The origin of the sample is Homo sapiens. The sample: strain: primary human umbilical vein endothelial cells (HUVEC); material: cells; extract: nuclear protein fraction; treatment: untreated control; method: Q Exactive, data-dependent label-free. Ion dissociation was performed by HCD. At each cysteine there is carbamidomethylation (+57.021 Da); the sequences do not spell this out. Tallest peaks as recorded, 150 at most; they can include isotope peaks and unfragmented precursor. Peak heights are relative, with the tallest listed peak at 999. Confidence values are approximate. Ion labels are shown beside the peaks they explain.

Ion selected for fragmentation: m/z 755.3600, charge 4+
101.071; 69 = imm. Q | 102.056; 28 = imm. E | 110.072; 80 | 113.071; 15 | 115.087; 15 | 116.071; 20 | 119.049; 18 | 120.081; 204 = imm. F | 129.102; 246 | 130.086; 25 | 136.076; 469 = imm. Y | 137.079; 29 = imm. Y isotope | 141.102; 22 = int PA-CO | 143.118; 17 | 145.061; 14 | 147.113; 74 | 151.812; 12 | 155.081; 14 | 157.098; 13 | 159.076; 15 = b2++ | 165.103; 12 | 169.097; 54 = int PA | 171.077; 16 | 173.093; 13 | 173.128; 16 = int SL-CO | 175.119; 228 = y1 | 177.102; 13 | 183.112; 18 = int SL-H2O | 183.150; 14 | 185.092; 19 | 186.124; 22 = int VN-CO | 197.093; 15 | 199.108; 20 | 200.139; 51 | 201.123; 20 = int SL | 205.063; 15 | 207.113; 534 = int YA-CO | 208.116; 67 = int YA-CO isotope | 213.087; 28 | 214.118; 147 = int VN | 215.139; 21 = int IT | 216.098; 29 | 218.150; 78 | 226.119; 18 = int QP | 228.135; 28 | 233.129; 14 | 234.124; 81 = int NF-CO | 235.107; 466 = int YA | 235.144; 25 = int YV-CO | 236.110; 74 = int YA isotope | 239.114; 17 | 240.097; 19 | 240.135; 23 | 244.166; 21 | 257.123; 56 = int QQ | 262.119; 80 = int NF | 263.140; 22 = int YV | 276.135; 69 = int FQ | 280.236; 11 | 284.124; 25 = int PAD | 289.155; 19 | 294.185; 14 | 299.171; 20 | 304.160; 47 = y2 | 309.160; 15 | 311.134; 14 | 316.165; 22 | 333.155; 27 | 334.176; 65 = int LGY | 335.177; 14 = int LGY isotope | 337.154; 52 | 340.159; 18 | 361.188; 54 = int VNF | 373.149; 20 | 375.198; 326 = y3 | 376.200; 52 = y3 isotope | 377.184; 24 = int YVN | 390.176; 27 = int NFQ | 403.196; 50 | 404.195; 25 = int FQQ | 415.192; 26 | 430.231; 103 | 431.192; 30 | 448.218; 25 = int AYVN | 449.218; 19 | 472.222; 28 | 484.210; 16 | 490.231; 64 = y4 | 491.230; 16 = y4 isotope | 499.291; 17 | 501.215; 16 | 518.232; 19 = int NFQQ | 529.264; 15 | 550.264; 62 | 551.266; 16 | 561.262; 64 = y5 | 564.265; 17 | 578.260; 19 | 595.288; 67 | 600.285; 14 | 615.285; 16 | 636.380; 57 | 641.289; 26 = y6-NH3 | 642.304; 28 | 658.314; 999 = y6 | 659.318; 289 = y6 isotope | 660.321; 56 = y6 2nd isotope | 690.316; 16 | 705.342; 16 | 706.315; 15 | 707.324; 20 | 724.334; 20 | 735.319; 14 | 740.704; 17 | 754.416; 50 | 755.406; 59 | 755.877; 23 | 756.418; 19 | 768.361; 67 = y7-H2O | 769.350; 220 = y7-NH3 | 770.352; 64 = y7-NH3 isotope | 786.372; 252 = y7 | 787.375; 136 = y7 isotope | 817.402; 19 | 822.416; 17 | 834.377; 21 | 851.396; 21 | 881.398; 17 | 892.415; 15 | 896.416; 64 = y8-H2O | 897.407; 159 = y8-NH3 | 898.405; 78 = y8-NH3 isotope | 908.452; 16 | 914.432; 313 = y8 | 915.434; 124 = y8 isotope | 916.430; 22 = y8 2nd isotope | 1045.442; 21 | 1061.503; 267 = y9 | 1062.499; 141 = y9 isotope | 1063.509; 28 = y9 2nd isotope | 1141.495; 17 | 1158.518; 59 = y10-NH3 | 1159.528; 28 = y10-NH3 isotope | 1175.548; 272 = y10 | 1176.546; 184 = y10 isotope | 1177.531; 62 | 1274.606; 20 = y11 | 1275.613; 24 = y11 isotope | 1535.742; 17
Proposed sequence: CRDMITRRSLGYAYVNFQQPADAER picked at isotope +1
Reliability: 80%
Competing matches: CRDMITRRSLGYAYVN[Deamidated]FQQPADAER [10%]
Deamidation and a 13C precursor both add about 1 Da.